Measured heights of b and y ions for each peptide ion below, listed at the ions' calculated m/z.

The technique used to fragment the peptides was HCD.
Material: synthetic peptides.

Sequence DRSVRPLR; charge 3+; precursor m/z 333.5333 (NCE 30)
175.119 / 46 = y1; 193.132 / 15 = y3++
271.182 / 9 = y4++; 272.135 / 15 = b2
288.203 / 13 = y2; 307.672 / 34 = b5++
320.716 / 15 = y5++; 356.198 / 10 = b6++
359.167 / 24 = b3; 364.232 / 85 = y6++
385.256 / 100 = y3; 458.236 / 24 = b4

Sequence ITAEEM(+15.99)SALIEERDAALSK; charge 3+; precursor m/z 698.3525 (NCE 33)
147.113 / 40 = y1; 215.139 / 68 = b2
234.145 / 85 = y2; 347.229 / 29 = y3
415.219 / 9 = b4; 418.266 / 13 = y4
445.241 / 12 = y8++; 489.303 / 27 = y5
509.762 / 14 = y9++; 566.304 / 27 = y10++
604.330 / 4 = y6; 622.846 / 33 = y11++
658.364 / 30 = y12++; 701.880 / 86 = y13++
760.431 / 15 = y7; 775.398 / 50 = y14++
802.877 / 5 = b14++; 839.919 / 61 = y15++
889.474 / 30 = y8; 904.441 / 57 = y16++
939.959 / 100 = y17++; 990.483 / 55 = y18++
1018.516 / 57 = y9; 1131.600 / 54 = y10
1244.684 / 37 = y11; 1315.722 / 17 = y12
1402.754 / 25 = y13

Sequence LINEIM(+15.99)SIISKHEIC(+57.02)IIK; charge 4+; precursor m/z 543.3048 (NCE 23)
227.175 / 16 = b2; 341.218 / 2 = b3
456.752 / 2 = y7++; 470.261 / 3 = b4
529.958 / 5 = y13+++; 564.316 / 3 = y9++
567.653 / 3 = y14+++; 583.345 / 3 = b5
610.667 / 3 = y15+++; 620.858 / 20 = y10++
637.674 / 2 = b16+++; 648.681 / 100 = y16+++
677.400 / 3 = y11++; 686.376 / 14 = y17+++
720.916 / 12 = y12++; 794.433 / 6 = y13++
817.412 / 2 = b7; 850.976 / 5 = y14++

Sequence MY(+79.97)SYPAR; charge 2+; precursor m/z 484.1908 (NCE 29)
175.119 / 21 = y1; 246.156 / 5 = y2
343.209 / 54 = y3; 375.077 / 34 = b2
462.109 / 23 = b3; 506.272 / 17 = y4
593.304 / 100 = y5; 625.173 / 3 = b4

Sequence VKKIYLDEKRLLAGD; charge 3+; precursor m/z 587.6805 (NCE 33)
134.045 / 100 = y1; 191.066 / 51 = y2
228.171 / 35 = b2; 262.103 / 22 = y3
356.266 / 8 = b3; 375.187 / 6 = y4
386.737 / 24 = y7++; 451.259 / 73 = y8++
469.350 / 10 = b4; 508.772 / 8 = y9++
565.314 / 8 = y10++; 632.413 / 12 = b5
637.385 / 27 = b10++; 644.373 / 27 = y6
646.846 / 41 = y11++; 703.388 / 35 = y12++
750.469 / 18 = b12++; 767.435 / 92 = y13++
772.468 / 22 = y7; 814.498 / 16 = b14++
860.524 / 22 = b7; 901.510 / 18 = y8
989.567 / 8 = b8; 1016.537 / 31 = y9
1129.621 / 22 = y10; 1292.684 / 24 = y11

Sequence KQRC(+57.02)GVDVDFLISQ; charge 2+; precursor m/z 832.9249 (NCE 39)
147.076 / 100 = y1; 234.108 / 80 = y2
257.161 / 4 = b2; 413.262 / 11 = b3
422.708 / 48 = b7++; 472.243 / 14 = b8++
529.756 / 74 = b9++; 573.293 / 6 = b4
603.290 / 16 = b10++; 630.314 / 8 = b5
659.832 / 5 = b11++; 729.382 / 11 = b6
844.409 / 65 = b7; 943.478 / 8 = b8
1058.505 / 70 = b9; 1205.573 / 14 = b10
1318.657 / 8 = b11